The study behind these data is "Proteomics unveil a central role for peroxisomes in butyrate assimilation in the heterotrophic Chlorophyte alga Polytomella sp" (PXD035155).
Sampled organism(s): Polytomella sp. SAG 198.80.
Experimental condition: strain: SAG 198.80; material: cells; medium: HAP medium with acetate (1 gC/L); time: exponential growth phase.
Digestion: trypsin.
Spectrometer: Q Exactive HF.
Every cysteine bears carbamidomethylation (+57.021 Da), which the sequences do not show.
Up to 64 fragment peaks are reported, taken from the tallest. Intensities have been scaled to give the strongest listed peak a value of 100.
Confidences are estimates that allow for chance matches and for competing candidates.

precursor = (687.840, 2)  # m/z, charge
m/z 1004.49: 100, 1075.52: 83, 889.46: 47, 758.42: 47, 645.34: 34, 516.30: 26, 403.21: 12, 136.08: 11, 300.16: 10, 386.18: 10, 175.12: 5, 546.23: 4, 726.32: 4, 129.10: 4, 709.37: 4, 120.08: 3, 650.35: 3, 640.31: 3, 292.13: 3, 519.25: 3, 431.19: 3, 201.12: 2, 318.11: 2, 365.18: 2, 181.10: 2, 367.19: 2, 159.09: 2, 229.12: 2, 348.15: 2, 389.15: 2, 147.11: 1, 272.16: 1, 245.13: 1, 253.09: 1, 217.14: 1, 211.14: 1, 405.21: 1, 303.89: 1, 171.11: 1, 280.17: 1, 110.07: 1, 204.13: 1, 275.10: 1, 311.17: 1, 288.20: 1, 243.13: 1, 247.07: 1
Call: ADIADMIELPMR (0.99)
PTMs: none
Chemical formula: C58H99N15O19S2
Calculated monoisotopic mass: 1373.6683 Da
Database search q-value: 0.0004
Source protein: BP28 C-terminal domain-containing protein (PPAR00522_LOCUS15486, A0A7S0VEI4)
Order taken from the database: A1-I3, P10-M11
Ions assigned: 175.12 [y1], 403.21 [y3], 516.30 [y4], 645.34 [y5], 758.42 [y6], 889.46 [y7], 1004.49 [y8], 1075.52 [y9], 300.16 [b3], 386.18 [y3-NH3], 272.16 [a3], 201.12 [internal-DI-CO], 211.14 [internal-LP], 217.14 [internal-MI-CO], 229.12 [internal-DI], 243.13 [internal-IE], 245.13 [internal-MI], 247.07 [internal-DM], 318.11 [internal-ADM], 431.19 [internal-IADM]